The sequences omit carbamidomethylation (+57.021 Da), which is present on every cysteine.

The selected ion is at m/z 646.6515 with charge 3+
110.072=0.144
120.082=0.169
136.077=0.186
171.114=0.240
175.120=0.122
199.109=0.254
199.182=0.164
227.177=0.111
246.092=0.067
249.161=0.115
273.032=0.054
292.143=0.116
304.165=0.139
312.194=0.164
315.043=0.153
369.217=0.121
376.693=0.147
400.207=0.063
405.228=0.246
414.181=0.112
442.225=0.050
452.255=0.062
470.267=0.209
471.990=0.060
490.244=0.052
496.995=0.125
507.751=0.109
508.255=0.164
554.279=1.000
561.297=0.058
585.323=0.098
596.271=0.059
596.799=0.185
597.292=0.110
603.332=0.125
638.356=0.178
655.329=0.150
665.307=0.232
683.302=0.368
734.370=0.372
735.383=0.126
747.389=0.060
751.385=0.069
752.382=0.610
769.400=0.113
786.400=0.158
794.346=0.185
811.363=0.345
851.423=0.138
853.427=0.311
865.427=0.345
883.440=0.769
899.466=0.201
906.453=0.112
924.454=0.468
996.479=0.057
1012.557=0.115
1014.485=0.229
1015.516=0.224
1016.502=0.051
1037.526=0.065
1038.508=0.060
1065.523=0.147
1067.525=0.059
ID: TPIGTPAMNMATPTPGHIM, 99%
Molecular formula: C83H136N22O25S3
Precursor mass error: +6.1 ppm
Protein: Splicing factor 3B subunit 1 (SF3B1, O75533)
Residues: 358-376
Taxon: Homo sapiens
Ion assignments:
110.072=0.144 <imm(H)>
120.082=0.169 <unassigned>
136.077=0.186 <unassigned>
171.114=0.240 <a2>
175.120=0.122 <unassigned>
199.109=0.254 <b2>
199.182=0.164 <unassigned>
227.177=0.111 <unassigned>
246.092=0.067 <internal-MN>
249.161=0.115 <unassigned>
273.032=0.054 <unassigned>
292.143=0.116 <internal-PGH>
304.165=0.139 <unassigned>
312.194=0.164 <b3>
315.043=0.153 <unassigned>
369.217=0.121 <b4>
376.693=0.147 <y7²⁺>
400.207=0.063 <y3>
405.228=0.246 <internal-PGHI>
414.181=0.112 <internal-PAMN>
442.225=0.050 <unassigned>
452.255=0.062 <b5-H2O>
470.267=0.209 <b5>
471.990=0.060 <unassigned>
490.244=0.052 <internal-PTPGH>
496.995=0.125 <unassigned>
507.751=0.109 <unassigned>
508.255=0.164 <unassigned>
554.279=1.000 <y5>
561.297=0.058 <unassigned>
585.323=0.098 <unassigned>
596.271=0.059 <unassigned>
596.799=0.185 <unassigned>
597.292=0.110 <unassigned>
603.332=0.125 <internal-PTPGHI>
638.356=0.178 <b7>
655.329=0.150 <y6>
665.307=0.232 <unassigned>
683.302=0.368 <unassigned>
734.370=0.372 <y7-H2O>
735.383=0.126 <unassigned>
747.389=0.060 <unassigned>
751.385=0.069 <b8-H2O>
752.382=0.610 <y7>
769.400=0.113 <b8>
786.400=0.158 <unassigned>
794.346=0.185 <unassigned>
811.363=0.345 <unassigned>
851.423=0.138 <unassigned>
853.427=0.311 <y8>
865.427=0.345 <b9-H2O>
883.440=0.769 <b9>
899.466=0.201 <unassigned>
906.453=0.112 <y9-H2O>
924.454=0.468 <unassigned>
996.479=0.057 <b10-H2O>
1012.557=0.115 <unassigned>
1014.485=0.229 <b10>
1015.516=0.224 <unassigned>
1016.502=0.051 <unassigned>
1037.526=0.065 <unassigned>
1038.508=0.060 <unassigned>
1065.523=0.147 <unassigned>
1067.525=0.059 <unassigned>

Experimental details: The analysed material came from Homo sapiens. Dissociation method: HCD.